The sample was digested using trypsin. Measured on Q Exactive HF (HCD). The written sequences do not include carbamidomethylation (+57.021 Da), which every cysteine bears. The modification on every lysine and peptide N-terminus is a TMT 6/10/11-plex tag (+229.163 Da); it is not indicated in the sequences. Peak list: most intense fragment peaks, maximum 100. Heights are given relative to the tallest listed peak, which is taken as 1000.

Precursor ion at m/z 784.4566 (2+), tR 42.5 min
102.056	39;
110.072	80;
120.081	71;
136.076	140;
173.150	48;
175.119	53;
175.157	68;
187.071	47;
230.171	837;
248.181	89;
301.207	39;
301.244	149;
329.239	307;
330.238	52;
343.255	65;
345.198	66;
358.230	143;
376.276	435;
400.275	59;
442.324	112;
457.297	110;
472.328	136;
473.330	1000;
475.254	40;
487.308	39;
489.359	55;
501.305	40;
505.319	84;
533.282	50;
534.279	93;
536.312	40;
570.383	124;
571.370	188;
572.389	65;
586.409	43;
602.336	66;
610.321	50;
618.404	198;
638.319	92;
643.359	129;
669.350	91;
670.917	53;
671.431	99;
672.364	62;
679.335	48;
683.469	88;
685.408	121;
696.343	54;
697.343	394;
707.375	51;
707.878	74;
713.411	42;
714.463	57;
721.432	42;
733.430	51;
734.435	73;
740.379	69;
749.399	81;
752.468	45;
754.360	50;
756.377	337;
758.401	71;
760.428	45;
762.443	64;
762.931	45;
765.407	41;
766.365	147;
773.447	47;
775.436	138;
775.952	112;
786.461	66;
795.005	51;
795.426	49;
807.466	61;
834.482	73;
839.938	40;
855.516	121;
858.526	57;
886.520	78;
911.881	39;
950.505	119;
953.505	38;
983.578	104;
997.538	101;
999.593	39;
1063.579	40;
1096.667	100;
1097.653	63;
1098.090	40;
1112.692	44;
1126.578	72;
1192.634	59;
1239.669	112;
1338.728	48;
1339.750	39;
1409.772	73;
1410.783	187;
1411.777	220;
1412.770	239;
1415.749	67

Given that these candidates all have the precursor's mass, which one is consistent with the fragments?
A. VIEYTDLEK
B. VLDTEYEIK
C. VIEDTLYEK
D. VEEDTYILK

A
The counts of b and y ions that match are 15 for A, 9 for B, 10 for C and 5 for D.

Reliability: high
Annotated peaks: 376.28 is y1, 505.32 is y2, 618.40 is y3, 733.43 is y4, 834.48 is y5, 997.54 is y6, 1126.58 is y7, 1239.67 is y8, 329.24 is b1, 442.32 is b2, 571.37 is b3, 734.44 is b4, 950.51 is b6, 1063.58 is b7, 1192.63 is b8, 487.31 is y2-H2O, 301.24 is a1, 102.06 is imm. E, 136.08 is imm. Y, 230.17 is intact tag
Likely co-fragmented peptide: QVLLGDQIPK (2+), giving 457.30 is b2, 473.33 is y2, 570.38 is b3, 586.41 is y3, 683.47 is b4, 855.52 is b6, 886.52 is y6, 983.58 is b7, 1112.69 is y8